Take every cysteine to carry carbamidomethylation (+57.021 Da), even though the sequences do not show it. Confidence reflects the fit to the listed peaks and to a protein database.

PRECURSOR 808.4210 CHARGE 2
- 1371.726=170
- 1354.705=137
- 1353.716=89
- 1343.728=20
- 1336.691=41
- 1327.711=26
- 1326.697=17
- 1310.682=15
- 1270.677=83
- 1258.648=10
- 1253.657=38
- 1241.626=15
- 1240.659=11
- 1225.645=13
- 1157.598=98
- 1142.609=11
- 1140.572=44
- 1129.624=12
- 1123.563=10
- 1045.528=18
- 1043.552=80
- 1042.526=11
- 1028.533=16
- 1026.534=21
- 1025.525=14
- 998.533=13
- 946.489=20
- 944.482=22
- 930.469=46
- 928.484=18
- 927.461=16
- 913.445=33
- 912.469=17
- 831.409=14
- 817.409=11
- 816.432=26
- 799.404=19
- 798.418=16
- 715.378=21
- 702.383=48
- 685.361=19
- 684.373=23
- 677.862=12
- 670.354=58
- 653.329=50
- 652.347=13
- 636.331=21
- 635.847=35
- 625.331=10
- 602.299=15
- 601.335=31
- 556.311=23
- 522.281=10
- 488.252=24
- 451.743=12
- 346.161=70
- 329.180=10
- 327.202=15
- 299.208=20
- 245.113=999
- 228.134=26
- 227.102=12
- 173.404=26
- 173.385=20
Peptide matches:
#1 LGGVTQNPYLNLTPE - very strong, 99%
Mods: none; Elemental formula: C72H114N18O24; Calculated mass: 1614.8253 Da; Backbone bonds with an ion: 9 of 14; Protein match: Periplasmic oligopeptide-binding protein (oppA, A0A0D8FXN5); Position in protein: 606-620; Neutral mass: 1614.827 Da
Peak annotations: y2-H2O (227.102), b3 (228.134), y2 (245.113), a4 (299.208), b4 (327.202), int. VTQ (329.180), y3 (346.161), int. NPYL (488.252), b6 (556.311), int. PYLNL (601.335), b7-H2O (652.347), b7-NH3 (653.329), b7 (670.354), int. PYLNLT (702.383), b9-NH3 (913.445), y8-H2O (928.484), b9 (930.469), y8 (946.489), b10-NH3 (1026.534), y9-H2O (1042.526), b10 (1043.552), b11-NH3 (1140.572), b11 (1157.598), b12-NH3 (1253.657), b12 (1270.677), a13 (1343.728), b13-H2O (1353.716), b13-NH3 (1354.705), b13 (1371.726)

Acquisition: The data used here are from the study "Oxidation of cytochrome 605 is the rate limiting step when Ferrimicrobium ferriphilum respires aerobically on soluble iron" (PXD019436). Organism: Ferrimicrobium acidiphilum DSM 19497. Sample details: run type: fraction series; strain: DSM 19497; material: cells; fraction: basic reverse phase fraction 11. Digestion of the proteins employed trypsin. The measurements used Orbitrap Fusion as the mass spectrometer and HCD for fragmentation.